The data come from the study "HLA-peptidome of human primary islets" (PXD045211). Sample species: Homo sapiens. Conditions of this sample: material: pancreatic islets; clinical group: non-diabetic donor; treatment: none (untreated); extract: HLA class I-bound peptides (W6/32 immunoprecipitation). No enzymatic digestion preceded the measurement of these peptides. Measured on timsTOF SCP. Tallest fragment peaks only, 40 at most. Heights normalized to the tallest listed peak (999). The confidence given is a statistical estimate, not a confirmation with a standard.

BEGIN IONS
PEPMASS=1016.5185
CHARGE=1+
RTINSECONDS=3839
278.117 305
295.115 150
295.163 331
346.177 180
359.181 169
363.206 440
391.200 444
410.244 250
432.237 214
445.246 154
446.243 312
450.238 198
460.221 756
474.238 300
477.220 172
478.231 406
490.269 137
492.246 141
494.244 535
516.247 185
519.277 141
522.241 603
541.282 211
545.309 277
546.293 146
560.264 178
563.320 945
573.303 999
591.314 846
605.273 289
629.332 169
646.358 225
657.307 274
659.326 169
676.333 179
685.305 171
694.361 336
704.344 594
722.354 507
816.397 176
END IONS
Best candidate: TVYGGLMYI (98%)
Chemical formula: C48H73N9O13S | Precursor error: +6.3 ppm | Matched intensity: 53% | Bond coverage: 4 of 8 | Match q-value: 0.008 | Protein's organism: Homo sapiens | Neutral mass: 1015.511 Da
Identified fragments: 278.117 internal YGG; 295.163 y2; 359.181 internal GGLM; 391.200 internal YGGL; 450.238 a5; 460.221 b5-H2O; 478.231 b5; 563.320 a6; 573.303 b6-H2O; 591.314 b6; 694.361 a7; 704.344 b7-H2O; 722.354 b7; 816.397 y7